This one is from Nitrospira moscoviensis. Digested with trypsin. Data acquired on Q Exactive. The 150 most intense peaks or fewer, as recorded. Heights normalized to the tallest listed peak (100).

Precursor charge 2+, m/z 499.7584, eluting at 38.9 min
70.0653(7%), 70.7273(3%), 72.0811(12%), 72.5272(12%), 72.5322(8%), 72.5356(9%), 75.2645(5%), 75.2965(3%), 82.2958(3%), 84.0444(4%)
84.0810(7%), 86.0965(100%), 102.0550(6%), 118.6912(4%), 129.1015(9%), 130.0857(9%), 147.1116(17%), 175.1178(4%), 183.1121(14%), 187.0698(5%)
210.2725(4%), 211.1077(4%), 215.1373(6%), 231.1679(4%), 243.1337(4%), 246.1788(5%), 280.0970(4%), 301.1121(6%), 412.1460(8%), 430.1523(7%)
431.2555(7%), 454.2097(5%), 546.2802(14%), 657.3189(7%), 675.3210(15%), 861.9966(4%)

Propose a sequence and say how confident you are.
[Gln->pyro-Glu]-QVIEDNAVK (99%)

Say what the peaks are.
72.0811 imm(V) | 84.0444 a1 | 84.0810 imm(K-NH3) | 86.0965 imm(L/I) | 102.0550 imm(E) | 129.1015 y1-H2O | 130.0857 y1-NH3 | 147.1116 y1 | 183.1121 a2 | 211.1077 b2 | 246.1788 y2 | 301.1121 internal-DNA | 430.1523 internal-EDNA | 431.2555 y4 | 546.2802 y5 | 657.3189 y6-H2O | 675.3210 y6